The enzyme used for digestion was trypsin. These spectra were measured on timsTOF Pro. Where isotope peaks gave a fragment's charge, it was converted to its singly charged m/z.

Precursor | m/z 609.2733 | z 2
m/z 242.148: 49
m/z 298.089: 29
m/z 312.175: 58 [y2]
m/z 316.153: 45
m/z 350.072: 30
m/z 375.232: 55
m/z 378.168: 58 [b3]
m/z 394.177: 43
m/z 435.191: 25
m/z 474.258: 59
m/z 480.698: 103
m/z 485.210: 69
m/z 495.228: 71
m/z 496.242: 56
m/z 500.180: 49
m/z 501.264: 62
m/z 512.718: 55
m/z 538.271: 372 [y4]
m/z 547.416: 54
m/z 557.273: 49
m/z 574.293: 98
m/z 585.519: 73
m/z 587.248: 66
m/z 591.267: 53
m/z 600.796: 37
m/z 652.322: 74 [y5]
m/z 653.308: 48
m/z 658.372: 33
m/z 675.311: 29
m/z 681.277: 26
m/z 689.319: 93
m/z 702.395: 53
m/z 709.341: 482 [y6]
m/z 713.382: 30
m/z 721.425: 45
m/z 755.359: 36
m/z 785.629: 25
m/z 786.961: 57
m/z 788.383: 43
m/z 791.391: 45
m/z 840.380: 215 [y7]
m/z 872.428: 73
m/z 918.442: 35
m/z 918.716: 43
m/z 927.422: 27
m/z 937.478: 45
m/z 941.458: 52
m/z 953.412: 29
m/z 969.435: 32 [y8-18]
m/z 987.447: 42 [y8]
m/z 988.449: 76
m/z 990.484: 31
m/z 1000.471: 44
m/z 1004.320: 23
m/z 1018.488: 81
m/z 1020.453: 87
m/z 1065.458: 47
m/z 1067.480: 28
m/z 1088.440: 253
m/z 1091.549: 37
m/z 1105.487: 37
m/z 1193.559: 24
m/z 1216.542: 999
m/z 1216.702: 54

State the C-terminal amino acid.
Arginine, written R.

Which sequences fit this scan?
{"TEFMGNPEHR": "confident"}

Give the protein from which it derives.
Sialoadhesin (SIGLEC1, Q9BZZ2), residues 87 to 96.

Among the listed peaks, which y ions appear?
y2, y4, y5, y6, y7 and y8.

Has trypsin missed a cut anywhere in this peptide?
No missed sites.

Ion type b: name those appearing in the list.
b3.